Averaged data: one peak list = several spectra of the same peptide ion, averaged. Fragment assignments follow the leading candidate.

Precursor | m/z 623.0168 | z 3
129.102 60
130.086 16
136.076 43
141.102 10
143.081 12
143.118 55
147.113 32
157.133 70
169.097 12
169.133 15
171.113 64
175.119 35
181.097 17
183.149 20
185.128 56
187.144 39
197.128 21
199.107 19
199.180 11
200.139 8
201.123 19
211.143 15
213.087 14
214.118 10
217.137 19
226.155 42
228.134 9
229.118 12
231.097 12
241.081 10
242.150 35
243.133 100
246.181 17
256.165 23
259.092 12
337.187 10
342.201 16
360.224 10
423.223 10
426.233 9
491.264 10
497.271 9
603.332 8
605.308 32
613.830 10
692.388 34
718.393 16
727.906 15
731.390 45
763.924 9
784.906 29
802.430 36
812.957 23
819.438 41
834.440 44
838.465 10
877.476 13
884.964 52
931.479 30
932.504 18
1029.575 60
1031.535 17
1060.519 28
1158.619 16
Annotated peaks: 147.113: y1 +K | 246.181: y2 +V | 360.224: y3 +N | 491.264: y4 +M | 605.308: y5 +N | 718.393: y6 +I | 819.438: y7 +T | 1029.575: y9 +PI | 1158.619: y10 +E | 692.388: y12^2 +PK | 727.906: y13^2 +A | 812.957: y15^2 +VA | 877.476: y16^2 +E | 243.133: b2 +IE | 342.201: b3 +V | 838.465: b8 | 129.102: y1-H2O | 130.086: y1-NH3 | 242.150: VAA internal | 426.233: APKE internal
Peptide call: IEVAAPKEPITINMNVK
ID confidence: high
Could also be: -
Protein match: Outer membrane lipoprotein YnbE (ynbE, P64448) | Organism: Escherichia coli | Order not shown by the fragments: P6-K7, P9-I10

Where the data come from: The biological material was derived from Escherichia coli. MS2 fragmentation method: HCD.